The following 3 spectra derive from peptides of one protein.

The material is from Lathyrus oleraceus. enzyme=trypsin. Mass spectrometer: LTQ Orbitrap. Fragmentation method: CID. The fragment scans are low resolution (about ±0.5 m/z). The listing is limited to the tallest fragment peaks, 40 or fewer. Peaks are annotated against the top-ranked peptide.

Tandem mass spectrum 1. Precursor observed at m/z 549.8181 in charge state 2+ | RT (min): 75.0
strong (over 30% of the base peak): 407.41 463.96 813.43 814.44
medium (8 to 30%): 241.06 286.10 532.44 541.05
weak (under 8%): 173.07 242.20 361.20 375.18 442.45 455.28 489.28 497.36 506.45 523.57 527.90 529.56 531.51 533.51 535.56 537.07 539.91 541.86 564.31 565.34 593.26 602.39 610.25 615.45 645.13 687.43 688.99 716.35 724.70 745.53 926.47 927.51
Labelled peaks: 813.43 -> y7, 463.96 -> y8^2+, 407.41 -> y7^2+, 814.44 -> y7 13C, 286.10 -> b3, 541.05 -> precursor-18^2+, 926.47 -> y8, 173.07 -> b2, 489.28 -> y4, 927.51 -> y8 13C, 497.36 -> b5, 716.35 -> y6, 375.18 -> y3, 610.25 -> b6, 593.26 -> b6-17
Ranked matches:
1. TALPNINSIR	very strong, 99%

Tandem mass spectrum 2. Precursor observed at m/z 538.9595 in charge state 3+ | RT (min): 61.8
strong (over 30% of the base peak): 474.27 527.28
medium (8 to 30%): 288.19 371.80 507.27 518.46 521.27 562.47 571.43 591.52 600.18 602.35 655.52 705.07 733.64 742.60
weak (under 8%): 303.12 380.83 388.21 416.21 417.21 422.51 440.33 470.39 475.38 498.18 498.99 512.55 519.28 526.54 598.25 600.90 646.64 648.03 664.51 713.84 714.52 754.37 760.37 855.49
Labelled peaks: 527.28 -> b5-17 or y10-18^2+, 474.27 -> y4, 733.64 -> y14-18^2+, 742.60 -> y14^2+, 655.52 -> b13-18^2+, 591.52 -> y11-18^2+ or b12-17^2+, 562.47 -> b11-18^2+, 705.07 -> y13-18^2+, 571.43 -> b11^2+, 602.35 -> y5, 371.80 -> y7-18^2+, 288.19 -> y2, 600.18 -> b12^2+ or y11^2+, 507.27 -> b10^2+, 855.49 -> b8, 388.21 -> a4, 713.84 -> y13^2+, 754.37 -> b7, 416.21 -> b4, 475.38 -> y4 13C, 380.83 -> y7^2+, 303.12 -> b3, 760.37 -> y7, 664.51 -> b13^2+
Ranked matches:
1. MGNIKPLTGTQGEIR	very strong, 99%

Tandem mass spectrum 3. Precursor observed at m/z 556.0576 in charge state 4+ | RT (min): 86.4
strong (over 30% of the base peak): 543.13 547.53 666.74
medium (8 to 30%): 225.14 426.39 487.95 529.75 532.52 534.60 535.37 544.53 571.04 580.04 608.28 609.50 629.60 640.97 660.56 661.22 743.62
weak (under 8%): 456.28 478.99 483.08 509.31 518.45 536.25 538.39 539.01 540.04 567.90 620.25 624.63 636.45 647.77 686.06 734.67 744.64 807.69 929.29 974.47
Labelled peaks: 666.74 -> y20^3+, 580.04 -> y12^2+, 743.62 -> y15^2+, 487.95 -> y10^2+, 629.60 -> y13^2+, 608.28 -> b6, 544.53 -> y11^2+, 225.14 -> b2, 532.52 -> b10^2+, 426.39 -> b8^2+, 571.04 -> y12-18^2+, 529.75 -> b16^3+, 686.06 -> y14^2+, 636.45 -> y6, 483.08 -> b9^2+, 624.63 -> b12^2+, 974.47 -> y10, 518.45 -> y5-17, 567.90 -> b11^2+, 929.29 -> b19^2+, 509.31 -> b5, 807.69 -> y16^2+
Ranked matches:
1. SHGLNVKDLVALSGGHTIGFAK	very strong, 99%

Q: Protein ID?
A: Peroxidase (KIW84_021667, A0A9D4Y8U0, Pisum sativum).

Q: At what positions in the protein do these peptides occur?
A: TALPNINSIR (113-122), SHGLNVKDLVALSGGHTIGFAK (204-225), MGNIKPLTGTQGEIR (324-338).

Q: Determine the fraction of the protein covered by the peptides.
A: 47 out of 345 residues (14%).